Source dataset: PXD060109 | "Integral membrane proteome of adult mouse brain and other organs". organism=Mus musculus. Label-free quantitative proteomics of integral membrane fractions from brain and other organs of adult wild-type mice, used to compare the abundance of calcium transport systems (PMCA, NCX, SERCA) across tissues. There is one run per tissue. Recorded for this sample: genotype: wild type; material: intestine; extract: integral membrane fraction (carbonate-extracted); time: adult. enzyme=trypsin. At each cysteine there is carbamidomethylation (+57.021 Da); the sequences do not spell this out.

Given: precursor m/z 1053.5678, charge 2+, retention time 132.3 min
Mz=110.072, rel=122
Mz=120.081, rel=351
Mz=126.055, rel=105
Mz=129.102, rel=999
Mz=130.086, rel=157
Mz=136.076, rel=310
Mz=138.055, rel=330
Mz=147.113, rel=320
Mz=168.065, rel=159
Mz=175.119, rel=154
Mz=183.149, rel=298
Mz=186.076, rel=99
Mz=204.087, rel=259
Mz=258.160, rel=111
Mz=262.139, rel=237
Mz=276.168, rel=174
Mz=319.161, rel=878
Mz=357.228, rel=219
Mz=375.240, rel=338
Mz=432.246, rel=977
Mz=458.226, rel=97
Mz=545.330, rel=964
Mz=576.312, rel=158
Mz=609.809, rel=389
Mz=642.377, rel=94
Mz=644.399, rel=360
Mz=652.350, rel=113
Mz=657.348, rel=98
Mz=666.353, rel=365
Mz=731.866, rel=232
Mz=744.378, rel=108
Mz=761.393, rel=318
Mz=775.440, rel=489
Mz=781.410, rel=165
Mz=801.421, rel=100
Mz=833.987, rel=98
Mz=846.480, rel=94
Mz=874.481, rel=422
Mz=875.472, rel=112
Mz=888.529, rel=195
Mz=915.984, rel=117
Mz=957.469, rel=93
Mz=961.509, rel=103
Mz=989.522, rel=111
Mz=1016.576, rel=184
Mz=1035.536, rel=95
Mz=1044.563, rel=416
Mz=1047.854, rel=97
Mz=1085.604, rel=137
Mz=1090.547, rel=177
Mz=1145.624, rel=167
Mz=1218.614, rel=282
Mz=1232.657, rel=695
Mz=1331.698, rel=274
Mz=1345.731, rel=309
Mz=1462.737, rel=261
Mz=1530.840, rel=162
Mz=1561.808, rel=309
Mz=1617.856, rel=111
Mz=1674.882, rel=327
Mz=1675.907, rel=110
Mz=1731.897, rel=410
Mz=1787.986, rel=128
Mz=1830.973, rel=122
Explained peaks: 129.102 [y(1)-H2O], 432.246 [y(4)], 545.330 [y(5)], 319.161 [y(3)], 1232.657 [y(11)], 775.440 [y(7)], 874.481 [b(9)], 1044.563 [parent-H2O²⁺], 1731.897 [y(17)], 609.809 [b(12)²⁺], 666.353 [b(13)²⁺], 644.399 [y(6)], 120.081 [immonium F], 375.240 [b(3)], 1674.882 [b(16)], 147.113 [y(1)], 761.393 [b(8)], 1345.731 [y(12)], 1561.808 [b(15)], 1218.614 [b(12)], 1331.698 [b(13)], 1462.737 [b(14)], 262.139 [y(2)], 731.866 [b(14)²⁺], 357.228 [b(3)-H2O], 888.529 [y(8)], 1016.576 [y(9)], 1090.547 [b(11)], 276.168 [b(2)], 1145.624 [y(10)], 781.410 [b(15)²⁺], 576.312 [b(6)], 130.086 [y(1)-NH3], 1787.986 [b(17)], 1830.973 [y(18)], 915.984 [y(18)²⁺], 258.160 [b(2)-H2O], 989.522 [y(19)²⁺], 1617.856 [y(15)], 961.509 [b(10)], 657.348 [b(13)-H2O²⁺], 458.226 [int QISE], 846.480 [a(9)]
Leading candidate: KFVGGSGQISEQIMVLLGDK, probability 0.99
Modified residues: none; Elemental formula: C93H156N24O29S; Precursor mass error: +0.9 ppm; Matched intensity: 81%; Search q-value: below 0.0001; Residues the ladder does not order: G7-Q8